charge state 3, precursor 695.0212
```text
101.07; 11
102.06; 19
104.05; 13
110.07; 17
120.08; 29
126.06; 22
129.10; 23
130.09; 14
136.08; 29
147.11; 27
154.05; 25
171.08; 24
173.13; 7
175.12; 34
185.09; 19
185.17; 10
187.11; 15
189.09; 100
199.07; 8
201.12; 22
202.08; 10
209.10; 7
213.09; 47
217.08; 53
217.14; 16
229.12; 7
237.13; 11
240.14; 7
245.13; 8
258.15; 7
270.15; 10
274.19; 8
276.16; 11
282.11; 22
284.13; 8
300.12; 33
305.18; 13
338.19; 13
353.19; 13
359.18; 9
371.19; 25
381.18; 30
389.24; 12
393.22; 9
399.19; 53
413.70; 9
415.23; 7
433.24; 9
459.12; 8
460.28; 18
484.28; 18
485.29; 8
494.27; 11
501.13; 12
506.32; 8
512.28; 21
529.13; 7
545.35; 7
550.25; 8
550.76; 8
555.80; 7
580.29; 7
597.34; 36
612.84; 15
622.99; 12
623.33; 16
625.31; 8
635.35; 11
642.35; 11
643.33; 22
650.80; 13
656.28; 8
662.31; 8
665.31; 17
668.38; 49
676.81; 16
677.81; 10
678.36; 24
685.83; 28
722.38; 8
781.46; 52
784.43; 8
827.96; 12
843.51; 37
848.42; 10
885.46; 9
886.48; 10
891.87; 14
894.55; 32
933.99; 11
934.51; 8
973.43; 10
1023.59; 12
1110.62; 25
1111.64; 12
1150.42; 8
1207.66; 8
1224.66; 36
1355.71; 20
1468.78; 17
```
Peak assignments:
y_1 147.11
y_2 276.16
y_3 389.24
y_4 460.28
y_5 597.34
y_6 668.38
y_7 781.46
y_8 894.55
y_9 1023.59
y_10 1110.62
y_11 1224.66
y_11^2 612.84
y_12 1355.71
y_12^2 678.36
y_13 1468.78
y_14^2 784.43
y_15^2 827.96
y_16^2 885.46
y_17^2 933.99
b_2 217.08
b_9 973.43
y_1-H2O 129.10
y_1-NH3 130.09
y_2-H2O 258.15
y_11-NH3 1207.66
b_2-H2O 199.07
a_2 189.09
internal PDS-H2O 282.11
internal PDS 300.12
internal LMN 359.18
internal PDSV 399.19
internal PDSVL 512.28
immonium E 102.06
immonium M 104.05
immonium H 110.07
Peptide: SEPDSVLMNSEILAHAIEK
ID confidence: 99%
PTMs: none; Calculated mass: 2082.0303 Da; Mass error: +5.5 ppm; Share of listed intensity explained: 48%; Precursor neutral mass: 2082.042 Da

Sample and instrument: The origin of the sample is Saccharomyces cerevisiae. Sample conditions: material: mitochondria; genotype: wild type; method: Orbitrap Exploris 480, DDA positive mode. Proteins were proteolysed with trypsin. Fragmentation = HCD.